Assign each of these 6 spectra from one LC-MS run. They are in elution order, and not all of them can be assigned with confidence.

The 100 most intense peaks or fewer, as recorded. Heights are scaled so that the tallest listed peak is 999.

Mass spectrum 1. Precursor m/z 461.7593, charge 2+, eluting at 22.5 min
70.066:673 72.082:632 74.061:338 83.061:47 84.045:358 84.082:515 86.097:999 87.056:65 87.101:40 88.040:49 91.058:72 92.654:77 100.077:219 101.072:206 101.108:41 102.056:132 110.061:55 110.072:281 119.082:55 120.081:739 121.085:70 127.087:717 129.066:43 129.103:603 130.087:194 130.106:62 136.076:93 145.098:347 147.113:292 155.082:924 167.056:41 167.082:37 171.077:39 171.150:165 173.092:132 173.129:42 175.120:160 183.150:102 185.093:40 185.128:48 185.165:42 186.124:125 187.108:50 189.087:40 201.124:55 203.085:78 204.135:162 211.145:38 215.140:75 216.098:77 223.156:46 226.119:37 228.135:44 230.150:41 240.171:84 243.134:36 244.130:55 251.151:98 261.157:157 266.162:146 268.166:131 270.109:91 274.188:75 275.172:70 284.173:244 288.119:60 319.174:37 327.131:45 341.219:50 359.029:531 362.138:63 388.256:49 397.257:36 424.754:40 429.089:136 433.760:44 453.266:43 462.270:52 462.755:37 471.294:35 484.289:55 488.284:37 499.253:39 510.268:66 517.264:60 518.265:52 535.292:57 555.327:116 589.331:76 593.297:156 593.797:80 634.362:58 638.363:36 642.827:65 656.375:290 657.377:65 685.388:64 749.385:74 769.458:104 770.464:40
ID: unassigned
Measured neutral mass: 921.504 Da

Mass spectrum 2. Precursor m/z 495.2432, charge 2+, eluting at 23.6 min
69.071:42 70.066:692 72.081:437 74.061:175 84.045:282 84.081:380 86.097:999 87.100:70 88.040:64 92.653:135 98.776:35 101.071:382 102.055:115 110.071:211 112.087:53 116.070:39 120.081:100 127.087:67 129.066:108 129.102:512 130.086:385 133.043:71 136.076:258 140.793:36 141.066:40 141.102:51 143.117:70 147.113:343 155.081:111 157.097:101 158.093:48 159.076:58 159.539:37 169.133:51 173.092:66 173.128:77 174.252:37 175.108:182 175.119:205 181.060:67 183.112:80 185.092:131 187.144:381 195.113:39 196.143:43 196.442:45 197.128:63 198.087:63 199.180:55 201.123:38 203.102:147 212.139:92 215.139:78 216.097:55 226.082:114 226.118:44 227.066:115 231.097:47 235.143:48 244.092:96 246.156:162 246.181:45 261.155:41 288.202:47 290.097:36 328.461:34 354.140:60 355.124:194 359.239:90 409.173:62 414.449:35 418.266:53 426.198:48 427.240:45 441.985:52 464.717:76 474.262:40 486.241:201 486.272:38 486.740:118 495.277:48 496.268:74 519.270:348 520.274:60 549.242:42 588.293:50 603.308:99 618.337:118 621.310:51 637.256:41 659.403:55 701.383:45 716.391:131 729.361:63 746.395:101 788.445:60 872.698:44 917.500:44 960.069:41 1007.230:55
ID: QDQVC(+57.02)IAR - 90%
Precursor mass error: -4.2 ppm | Bonds covered: 6 of 7 | Measured neutral mass: 988.472 Da
Marked peaks:
ion	m/z
Imm-L/I	86.097
Imm-V	72.081
a1+	101.071
y4+	519.270
Imm-Q-NH3	84.045
y1+	175.119
precursor-H2O++	486.241
b3-NH3+	355.124
y2+	246.156
precursor-H2O++ isotope	486.740
y5+	618.337
b2-NH3+	227.066
b2-H2O+	226.082
y6+	746.395
b2+	244.092
y3+	359.239
Imm-C(cam)	133.043
Imm-L/I isotope	87.100
Imm-D	88.040
b3-H2O+	354.140
y4+ isotope	520.274
a2+	216.097
Imm-R-NH3	112.087
y1-NH3+	158.093

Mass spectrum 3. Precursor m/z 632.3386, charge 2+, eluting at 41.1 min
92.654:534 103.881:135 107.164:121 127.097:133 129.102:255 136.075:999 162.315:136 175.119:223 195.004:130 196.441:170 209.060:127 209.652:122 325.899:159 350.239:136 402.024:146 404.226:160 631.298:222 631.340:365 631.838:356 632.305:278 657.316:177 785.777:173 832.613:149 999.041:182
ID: not identified
Measured neutral mass: 1262.663 Da

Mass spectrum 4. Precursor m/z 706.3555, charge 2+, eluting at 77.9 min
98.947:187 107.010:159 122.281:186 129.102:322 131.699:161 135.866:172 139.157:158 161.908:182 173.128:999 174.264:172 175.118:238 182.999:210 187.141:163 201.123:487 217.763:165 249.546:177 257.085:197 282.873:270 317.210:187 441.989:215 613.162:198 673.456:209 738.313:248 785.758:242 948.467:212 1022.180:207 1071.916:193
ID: unknown
Measured neutral mass: 1410.696 Da

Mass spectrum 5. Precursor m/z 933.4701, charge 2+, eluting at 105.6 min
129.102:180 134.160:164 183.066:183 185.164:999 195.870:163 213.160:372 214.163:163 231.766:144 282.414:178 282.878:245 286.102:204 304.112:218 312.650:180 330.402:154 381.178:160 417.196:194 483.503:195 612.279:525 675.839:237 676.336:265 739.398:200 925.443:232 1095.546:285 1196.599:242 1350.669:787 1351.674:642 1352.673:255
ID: none found
Measured neutral mass: 1864.926 Da

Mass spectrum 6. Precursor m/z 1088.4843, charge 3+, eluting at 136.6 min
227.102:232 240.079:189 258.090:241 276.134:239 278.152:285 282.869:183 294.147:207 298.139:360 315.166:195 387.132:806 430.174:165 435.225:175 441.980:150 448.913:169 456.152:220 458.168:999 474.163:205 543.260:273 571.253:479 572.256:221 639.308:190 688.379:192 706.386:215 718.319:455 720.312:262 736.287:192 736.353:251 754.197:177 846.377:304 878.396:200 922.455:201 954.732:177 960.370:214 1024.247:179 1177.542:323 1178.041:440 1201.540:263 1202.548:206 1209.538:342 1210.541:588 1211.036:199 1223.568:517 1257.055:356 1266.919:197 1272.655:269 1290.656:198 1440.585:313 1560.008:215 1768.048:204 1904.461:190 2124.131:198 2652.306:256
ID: no confident match
Measured neutral mass: 3262.431 Da

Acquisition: The sample is from Sparus aurata. Recorded for this sample: material: skin mucus; treatment: hypoxia. Enzymatic digestion was performed using trypsin. Instrument | Q Exactive.